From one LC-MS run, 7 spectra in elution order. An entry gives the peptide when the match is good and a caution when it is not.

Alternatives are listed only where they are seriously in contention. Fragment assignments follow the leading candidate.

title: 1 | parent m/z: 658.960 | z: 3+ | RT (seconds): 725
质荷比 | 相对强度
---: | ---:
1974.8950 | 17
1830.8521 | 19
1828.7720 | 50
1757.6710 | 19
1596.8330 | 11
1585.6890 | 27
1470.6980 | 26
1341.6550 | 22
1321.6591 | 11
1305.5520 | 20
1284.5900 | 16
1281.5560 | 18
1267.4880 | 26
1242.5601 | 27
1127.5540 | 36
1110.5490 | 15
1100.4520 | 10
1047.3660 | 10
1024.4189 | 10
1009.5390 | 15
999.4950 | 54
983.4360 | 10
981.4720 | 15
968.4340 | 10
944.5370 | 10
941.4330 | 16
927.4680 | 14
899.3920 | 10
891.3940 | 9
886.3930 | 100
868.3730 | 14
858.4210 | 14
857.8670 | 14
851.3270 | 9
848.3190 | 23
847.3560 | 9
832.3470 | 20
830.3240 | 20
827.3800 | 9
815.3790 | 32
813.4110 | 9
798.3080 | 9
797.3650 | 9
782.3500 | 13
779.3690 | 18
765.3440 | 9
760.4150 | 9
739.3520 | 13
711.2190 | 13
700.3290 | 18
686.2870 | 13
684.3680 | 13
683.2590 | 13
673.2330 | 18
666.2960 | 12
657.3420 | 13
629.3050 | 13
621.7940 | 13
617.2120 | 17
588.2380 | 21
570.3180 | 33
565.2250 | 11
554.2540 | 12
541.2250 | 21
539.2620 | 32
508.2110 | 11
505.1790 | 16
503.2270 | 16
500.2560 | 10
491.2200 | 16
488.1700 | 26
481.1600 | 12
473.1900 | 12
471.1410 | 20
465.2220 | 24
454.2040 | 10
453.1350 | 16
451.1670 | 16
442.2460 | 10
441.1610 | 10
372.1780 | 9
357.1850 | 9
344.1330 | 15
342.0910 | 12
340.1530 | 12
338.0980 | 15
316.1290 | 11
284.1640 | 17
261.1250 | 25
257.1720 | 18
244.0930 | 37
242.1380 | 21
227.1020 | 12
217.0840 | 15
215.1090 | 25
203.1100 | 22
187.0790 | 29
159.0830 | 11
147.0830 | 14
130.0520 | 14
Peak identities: 130.0520 y1-NH3, 147.0830 y1, 159.0830 a2, 187.0790 b2, 244.0930 y2-NH3, 261.1250 y2, 316.1290 b3, 357.1850 internal LQD, 473.1900 internal VEDE, 488.1700 y4-NH3, 491.2200 b9-H2O(2+), 500.2560 b9(2+), 505.1790 y4, 617.2120 y5-NH3, 621.7940 b11(2+), 686.2870 b6, 700.3290 y12-H2O(2+), 797.3650 b7-H2O, 798.3080 b7-NH3, 815.3790 b7, 830.3240 y7-H2O, 848.3190 y7, 857.8670 b15(2+), 868.3730 b8-H2O, 886.3930 b8, 981.4720 b9-H2O, 999.4950 b9, 1110.5490 b10-NH3, 1127.5540 b10, 1242.5601 b11, 1341.6550 b12, 1470.6980 b13, 1585.6890 b14, 1828.7720 b16, 1974.8950 precursor
Proposed sequence: GEEQNKEALQDVEDENQ (99%)
Modified residues: none | Chemical formula: C78H123N23O37 | Matched intensity: 46% | Bonds covered: 13 of 16 | Protein: 14-3-3 protein epsilon (YWHAE, P62258) | Residues: 239-255 | Taxon: Homo sapiens

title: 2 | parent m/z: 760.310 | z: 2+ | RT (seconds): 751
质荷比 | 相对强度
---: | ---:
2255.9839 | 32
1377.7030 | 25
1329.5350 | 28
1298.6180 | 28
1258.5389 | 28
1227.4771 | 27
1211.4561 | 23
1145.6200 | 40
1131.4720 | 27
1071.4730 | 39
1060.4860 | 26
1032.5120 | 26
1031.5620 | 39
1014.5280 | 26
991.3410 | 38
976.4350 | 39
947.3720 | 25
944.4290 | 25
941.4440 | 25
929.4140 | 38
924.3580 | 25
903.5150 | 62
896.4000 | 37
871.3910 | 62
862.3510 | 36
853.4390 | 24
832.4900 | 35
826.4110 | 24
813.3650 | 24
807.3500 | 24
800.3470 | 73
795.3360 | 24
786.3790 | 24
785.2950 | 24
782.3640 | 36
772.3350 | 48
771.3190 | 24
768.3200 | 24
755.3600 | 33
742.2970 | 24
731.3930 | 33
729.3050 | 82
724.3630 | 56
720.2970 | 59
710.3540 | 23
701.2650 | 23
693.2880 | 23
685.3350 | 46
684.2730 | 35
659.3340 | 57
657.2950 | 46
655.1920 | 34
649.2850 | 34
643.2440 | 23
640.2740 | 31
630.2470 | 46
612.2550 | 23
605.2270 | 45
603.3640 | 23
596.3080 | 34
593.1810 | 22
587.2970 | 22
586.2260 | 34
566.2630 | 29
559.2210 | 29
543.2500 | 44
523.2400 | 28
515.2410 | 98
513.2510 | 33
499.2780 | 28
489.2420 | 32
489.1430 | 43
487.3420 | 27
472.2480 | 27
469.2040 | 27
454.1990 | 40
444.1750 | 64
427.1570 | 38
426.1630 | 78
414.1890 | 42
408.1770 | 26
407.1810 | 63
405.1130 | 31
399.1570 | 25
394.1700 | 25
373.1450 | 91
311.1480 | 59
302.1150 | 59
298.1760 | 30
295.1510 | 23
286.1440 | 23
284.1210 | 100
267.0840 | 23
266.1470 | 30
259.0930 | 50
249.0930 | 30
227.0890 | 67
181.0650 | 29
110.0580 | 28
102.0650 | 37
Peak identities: 286.1440 b3, 454.1990 b5-H2O, 543.2500 b6, 640.2740 b7-H2O, 729.3050 b8, 800.3470 b9, 862.3510 y9, 871.3910 b10, 1071.4730 b12, 1329.5350 b14
Proposed sequence: VDADAADAAAAEEEDG (90%)
Modified residues: none | Chemical formula: C59H90N16O31 | Matched intensity: 12% | Bonds covered: 8 of 15 | Protein: Protein YIPF3 (YIPF3, Q9GZM5) | Residues: 62-77 | Taxon: Homo sapiens

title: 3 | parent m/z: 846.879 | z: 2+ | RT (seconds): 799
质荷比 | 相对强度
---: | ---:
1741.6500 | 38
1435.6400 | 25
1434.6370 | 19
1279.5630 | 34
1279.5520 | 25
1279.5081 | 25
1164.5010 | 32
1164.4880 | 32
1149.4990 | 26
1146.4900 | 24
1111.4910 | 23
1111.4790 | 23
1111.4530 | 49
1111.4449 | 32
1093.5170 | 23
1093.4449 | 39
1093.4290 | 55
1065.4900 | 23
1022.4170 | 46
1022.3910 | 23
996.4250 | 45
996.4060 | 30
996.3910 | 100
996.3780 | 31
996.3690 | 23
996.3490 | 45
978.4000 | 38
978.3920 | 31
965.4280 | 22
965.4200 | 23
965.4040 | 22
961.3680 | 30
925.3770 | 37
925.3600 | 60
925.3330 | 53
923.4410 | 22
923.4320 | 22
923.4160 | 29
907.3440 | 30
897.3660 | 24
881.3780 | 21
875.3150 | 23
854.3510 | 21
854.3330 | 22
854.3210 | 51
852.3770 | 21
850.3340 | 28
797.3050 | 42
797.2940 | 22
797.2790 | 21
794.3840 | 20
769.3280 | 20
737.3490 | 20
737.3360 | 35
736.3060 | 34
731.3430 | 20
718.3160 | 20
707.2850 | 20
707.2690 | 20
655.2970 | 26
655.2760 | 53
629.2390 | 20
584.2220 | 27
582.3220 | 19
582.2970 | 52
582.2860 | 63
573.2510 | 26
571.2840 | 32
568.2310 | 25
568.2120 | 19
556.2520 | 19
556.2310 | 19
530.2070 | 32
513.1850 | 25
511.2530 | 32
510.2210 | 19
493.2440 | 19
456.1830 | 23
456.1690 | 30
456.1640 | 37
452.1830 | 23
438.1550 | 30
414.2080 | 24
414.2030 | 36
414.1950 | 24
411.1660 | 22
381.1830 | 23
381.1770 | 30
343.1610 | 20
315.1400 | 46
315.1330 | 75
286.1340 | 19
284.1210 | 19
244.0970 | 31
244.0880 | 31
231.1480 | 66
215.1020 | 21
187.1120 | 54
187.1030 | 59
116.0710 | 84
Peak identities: 116.0710 y1, 187.1120 y2, 244.0970 internal EGG, 284.1210 internal DAP, 315.1330 internal DGAA, 343.1610 b4, 381.1770 internal PAPD, 414.1950 b5, 456.1690 internal PEGGD, 493.2440 b6-H2O, 510.2210 internal PAPDE, 511.2530 b6, 568.2310 internal PDEPE, 582.2860 b7, 655.2760 y8-H2O, 794.3840 b9, 881.3780 y10-H2O, 923.4160 b10, 996.3910 y11-H2O, 1093.4449 y12-H2O, 1111.4530 y12, 1149.4990 b12, 1164.4880 y13-H2O, 1279.5520 y14, 1435.6400 b16
Proposed sequence: GAVDAPAPDEPEGGDGAAP (99%)
Modified residues: none | Chemical formula: C70H105N19O30 | Matched intensity: 30% | Bonds covered: 10 of 18 | Protein: Leukosialin (SPN, P16150) | Residues: 382-400 | Taxon: Homo sapiens

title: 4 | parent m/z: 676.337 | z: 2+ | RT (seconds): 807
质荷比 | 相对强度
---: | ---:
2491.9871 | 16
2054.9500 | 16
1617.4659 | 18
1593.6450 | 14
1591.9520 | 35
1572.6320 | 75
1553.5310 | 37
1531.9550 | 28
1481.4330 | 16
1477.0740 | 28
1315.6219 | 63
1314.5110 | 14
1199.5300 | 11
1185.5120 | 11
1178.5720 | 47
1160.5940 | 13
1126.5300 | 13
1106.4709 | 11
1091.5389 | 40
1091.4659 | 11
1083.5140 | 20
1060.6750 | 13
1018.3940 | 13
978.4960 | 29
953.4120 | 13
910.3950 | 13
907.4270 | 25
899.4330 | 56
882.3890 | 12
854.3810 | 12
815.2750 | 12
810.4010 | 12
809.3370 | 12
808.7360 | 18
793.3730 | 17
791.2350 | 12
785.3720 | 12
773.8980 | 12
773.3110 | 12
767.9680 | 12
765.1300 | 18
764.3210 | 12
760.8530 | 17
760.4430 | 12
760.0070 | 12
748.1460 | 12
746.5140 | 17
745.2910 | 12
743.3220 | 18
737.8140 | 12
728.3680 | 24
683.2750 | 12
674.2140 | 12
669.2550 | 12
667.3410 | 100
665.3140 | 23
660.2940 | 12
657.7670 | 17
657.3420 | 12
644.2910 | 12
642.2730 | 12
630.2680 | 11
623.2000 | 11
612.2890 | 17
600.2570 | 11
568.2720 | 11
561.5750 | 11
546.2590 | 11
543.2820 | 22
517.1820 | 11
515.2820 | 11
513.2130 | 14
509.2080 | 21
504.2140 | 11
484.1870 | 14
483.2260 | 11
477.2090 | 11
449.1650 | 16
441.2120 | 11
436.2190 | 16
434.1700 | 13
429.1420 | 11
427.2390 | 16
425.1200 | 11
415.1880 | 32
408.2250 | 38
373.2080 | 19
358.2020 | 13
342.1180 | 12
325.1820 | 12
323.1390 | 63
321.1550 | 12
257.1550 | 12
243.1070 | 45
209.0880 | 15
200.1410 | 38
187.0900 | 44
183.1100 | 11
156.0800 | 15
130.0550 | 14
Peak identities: 156.0800 y1, 209.0880 b2-NH3, 243.1070 y2, 321.1550 y6(2+), 323.1390 b3-NH3, 325.1820 internal PNI, 427.2390 y4, 436.2190 b4-NH3, 441.2120 y9-H2O(2+), 612.2890 y12(2+), 667.3410 precursor-H2O(2+), 728.3680 y7, 785.3720 y8, 793.3730 b8-NH3, 810.4010 b8, 882.3890 y9-NH3, 899.4330 y9, 907.4270 b9-H2O, 978.4960 b10-H2O, 1091.5389 b11-H2O, 1126.5300 y11, 1178.5720 b12-H2O
Proposed sequence: QPNINGSVDAISH (99%)
Modified residues: none | Chemical formula: C56H90N18O21 | Matched intensity: 31% | Bonds covered: 10 of 12 | Protein: E3 ubiquitin-protein ligase RNF213 (RNF213, Q63HN8) | Residues: 2323-2335 | Taxon: Homo sapiens

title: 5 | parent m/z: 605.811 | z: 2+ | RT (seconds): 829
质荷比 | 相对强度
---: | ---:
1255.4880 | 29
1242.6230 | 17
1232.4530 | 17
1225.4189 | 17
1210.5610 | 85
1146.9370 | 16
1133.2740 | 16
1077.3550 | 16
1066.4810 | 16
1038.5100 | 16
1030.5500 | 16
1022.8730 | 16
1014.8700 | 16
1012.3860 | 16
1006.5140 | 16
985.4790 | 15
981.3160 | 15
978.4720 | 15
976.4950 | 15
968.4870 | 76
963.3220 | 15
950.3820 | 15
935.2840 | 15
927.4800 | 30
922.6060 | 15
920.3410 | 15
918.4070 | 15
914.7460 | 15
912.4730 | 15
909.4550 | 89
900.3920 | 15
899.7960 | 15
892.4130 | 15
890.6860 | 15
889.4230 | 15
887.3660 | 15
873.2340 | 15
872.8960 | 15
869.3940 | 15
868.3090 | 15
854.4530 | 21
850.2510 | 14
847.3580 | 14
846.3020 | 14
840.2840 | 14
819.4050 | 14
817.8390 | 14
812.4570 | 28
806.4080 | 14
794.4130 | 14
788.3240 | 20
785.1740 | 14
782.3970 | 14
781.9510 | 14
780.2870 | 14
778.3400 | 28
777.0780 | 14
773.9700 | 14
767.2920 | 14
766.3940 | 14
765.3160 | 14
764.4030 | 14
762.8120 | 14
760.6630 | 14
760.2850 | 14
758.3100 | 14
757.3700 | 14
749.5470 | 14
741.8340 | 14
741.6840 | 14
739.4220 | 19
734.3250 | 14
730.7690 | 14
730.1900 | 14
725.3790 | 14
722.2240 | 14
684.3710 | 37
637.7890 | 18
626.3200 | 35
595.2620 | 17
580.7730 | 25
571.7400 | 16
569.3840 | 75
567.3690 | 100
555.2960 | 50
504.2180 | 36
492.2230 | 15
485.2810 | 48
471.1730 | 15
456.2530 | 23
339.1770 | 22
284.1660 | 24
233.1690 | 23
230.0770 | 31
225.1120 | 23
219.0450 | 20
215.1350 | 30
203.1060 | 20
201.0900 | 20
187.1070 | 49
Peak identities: 187.1070 y2, 215.1350 a2, 284.1660 y3, 339.1770 b3-H2O, 456.2530 internal LNDL, 555.2960 y5, 626.3200 y6, 739.4220 y7, 794.4130 b7-H2O, 812.4570 b7, 854.4530 y8, 909.4550 b8-H2O, 927.4800 b8, 968.4870 y9, 1006.5140 b9-H2O
Proposed sequence: ELNDLARDPPA (95%)
Modified residues: none | Chemical formula: C51H83N15O19 | Matched intensity: 24% | Bonds covered: 8 of 10 | Protein: Ubiquitin-conjugating enzyme E2 D2 (UBE2D2, P62837) | Residues: 9-19 | Taxon: Homo sapiens

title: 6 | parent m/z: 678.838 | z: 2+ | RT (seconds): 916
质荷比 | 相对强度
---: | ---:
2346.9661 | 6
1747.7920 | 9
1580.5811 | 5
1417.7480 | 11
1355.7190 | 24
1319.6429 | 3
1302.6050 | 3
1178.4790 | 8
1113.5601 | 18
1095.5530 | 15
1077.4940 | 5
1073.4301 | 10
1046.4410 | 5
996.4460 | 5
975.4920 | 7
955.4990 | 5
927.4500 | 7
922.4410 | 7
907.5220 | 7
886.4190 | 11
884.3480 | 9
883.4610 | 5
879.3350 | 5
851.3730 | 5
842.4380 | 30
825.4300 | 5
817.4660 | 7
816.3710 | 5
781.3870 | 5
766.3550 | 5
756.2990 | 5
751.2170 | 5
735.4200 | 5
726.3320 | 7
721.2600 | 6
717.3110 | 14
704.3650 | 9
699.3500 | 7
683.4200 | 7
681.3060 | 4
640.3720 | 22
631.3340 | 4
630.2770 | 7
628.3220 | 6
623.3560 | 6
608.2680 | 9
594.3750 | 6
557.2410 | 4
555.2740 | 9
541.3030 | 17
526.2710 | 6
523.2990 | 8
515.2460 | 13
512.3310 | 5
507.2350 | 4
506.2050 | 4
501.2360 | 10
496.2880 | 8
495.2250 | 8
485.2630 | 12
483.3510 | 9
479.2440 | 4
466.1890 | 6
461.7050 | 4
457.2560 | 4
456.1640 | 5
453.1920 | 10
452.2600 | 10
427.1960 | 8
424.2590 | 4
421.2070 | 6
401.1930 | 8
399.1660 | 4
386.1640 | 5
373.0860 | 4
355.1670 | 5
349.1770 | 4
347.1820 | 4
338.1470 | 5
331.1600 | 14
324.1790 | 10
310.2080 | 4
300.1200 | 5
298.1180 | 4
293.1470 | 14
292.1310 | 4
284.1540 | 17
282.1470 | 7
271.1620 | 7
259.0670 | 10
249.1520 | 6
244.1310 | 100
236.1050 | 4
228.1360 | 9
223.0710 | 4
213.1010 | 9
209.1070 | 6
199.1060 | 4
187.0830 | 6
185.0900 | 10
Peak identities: 244.1310 y2, 300.1200 internal SDP, 331.1600 y3, 452.2600 b4-H2O, 515.2460 y5, 523.2990 b5-H2O, 541.3030 b5, 623.3560 b6-NH3, 630.2770 y6, 640.3720 b6, 717.3110 y7, 816.3710 y8, 842.4380 b8, 922.4410 b9-NH3, 1095.5530 b11-H2O, 1113.5601 b11
Proposed sequence: ELVQAVSDPSSPQ (99%)
Modified residues: none | Chemical formula: C57H93N15O23 | Matched intensity: 34% | Bonds covered: 6 of 12 | Protein: Tripeptidyl-peptidase 1 (TPP1, O14773) | Residues: 63-75 | Taxon: Homo sapiens

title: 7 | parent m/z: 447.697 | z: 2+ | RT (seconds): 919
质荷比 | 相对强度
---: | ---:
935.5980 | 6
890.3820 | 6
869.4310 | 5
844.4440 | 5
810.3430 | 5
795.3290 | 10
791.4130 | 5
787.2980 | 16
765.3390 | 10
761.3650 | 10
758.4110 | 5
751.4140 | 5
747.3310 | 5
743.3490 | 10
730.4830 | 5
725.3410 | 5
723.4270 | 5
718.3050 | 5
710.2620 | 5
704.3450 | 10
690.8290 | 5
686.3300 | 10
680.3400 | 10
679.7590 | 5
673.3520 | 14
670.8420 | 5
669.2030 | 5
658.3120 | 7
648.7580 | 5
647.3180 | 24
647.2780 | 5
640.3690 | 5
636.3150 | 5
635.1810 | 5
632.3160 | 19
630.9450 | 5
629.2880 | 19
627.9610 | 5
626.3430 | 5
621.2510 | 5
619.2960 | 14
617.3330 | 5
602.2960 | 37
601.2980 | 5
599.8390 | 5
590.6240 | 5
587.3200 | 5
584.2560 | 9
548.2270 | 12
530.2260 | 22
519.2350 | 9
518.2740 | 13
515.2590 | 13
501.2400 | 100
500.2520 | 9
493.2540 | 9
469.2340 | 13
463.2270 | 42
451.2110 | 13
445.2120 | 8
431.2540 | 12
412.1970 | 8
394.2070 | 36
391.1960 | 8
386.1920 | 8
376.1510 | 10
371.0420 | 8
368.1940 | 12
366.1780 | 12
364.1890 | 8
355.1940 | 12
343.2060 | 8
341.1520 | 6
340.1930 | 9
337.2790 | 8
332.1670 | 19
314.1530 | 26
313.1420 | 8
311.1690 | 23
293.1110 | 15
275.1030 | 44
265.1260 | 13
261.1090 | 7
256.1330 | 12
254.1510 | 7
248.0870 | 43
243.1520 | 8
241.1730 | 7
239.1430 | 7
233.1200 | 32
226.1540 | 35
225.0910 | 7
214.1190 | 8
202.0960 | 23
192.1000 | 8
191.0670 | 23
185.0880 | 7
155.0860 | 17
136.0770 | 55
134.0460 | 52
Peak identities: 134.0460 y1, 136.0770 immonium Y, 155.0860 internal PG, 191.0670 y2, 214.1190 internal GVG, 248.0870 y3, 254.1510 internal PGV, 256.1330 internal TPG, 265.1260 a2, 275.1030 b2-H2O, 293.1110 b2, 311.1690 internal PGVG, 366.1780 a3, 368.1940 internal PGVGG, 376.1510 b3-H2O, 501.2400 y6, 530.2260 b5-H2O, 548.2270 b5, 584.2560 y7-H2O, 602.2960 y7, 629.2880 b6-H2O, 647.3180 b6, 686.3300 b7-H2O, 704.3450 b7, 743.3490 b8-H2O, 747.3310 y8-H2O, 761.3650 b8, 765.3390 y8
Proposed sequence: (ac)-SYTPGVGGD (80%)

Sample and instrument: Sample species: Homo sapiens. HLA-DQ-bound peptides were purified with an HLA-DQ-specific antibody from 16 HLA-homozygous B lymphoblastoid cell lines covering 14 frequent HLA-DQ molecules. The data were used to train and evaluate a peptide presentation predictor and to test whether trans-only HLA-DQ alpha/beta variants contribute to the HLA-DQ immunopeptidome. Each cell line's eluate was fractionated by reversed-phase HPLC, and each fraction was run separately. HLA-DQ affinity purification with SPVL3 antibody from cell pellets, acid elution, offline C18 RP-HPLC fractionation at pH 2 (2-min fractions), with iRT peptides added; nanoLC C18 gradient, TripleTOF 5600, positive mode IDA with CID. The experiment did not involve protease digestion of the sample. Instrument | TripleTOF 5600.